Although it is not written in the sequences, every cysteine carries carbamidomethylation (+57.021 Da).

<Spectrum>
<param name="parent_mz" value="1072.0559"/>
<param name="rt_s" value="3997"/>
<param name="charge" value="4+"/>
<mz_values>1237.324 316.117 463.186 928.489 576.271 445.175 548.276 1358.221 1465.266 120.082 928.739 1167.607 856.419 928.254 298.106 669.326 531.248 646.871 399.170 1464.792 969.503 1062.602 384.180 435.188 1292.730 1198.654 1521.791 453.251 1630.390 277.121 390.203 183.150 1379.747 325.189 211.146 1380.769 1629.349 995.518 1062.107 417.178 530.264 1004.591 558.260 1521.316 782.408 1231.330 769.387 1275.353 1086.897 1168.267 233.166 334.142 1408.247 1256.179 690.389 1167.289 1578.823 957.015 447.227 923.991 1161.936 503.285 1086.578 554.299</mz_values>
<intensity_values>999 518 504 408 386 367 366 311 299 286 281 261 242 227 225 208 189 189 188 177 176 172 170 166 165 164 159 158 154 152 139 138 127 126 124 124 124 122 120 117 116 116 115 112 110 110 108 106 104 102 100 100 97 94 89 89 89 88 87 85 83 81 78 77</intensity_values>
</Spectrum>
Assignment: EGEFIPLNQTDINVGFDTGDDRLFLVSPLIISHEINQ(deam)K (prob. 55%); or EGEFIPLNQTDINVGFDTGDDRLFLVSPLIISHEIN(deam)QK (prob. 35%)
The peaks do not settle the modification site.
Protein: G protein-activated inward rectifier potassium channel 4 (KCNJ5, P48544)
Protein positions: 246-283
Identified fragments, taking the likeliest candidate: 120.082 = imm(F), 183.150 = internal IP-CO, 211.146 = internal IP, 277.121 = internal EF, 298.106 = b3-H2O+, 316.117 = b3+, 325.189 = internal PLN, 334.142 = internal GEF, 390.203 = y3+, 435.188 = a4+, 445.175 = b4-H2O+, 447.227 = internal GEFI, 453.251 = internal PLNQ, 463.186 = b4+, 503.285 = y4+, 548.276 = a5+, 554.299 = internal PLNQT, 558.260 = b5-H2O+, 576.271 = b5+, 646.871 = y11++, 669.326 = internal PLNQTD, 690.389 = y12++, 769.387 = y6+, 856.419 = y7+, 969.503 = y8+, 1004.591 = y17++, 1062.107 = y18++, 1062.602 = y18++ isotope, 1086.578 = y29+++, 1167.289 = y31+++, 1198.654 = y21++, 1237.324 = y33+++, 1256.179 = y22++, 1292.730 = y11+, 1358.221 = y24++, 1379.747 = y12+, 1464.792 = y26++, 1521.316 = y27++, 1578.823 = y28++, 1629.349 = y29++

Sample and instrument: Material from Homo sapiens was analysed. Enzyme: trypsin. Fragmentation type: HCD.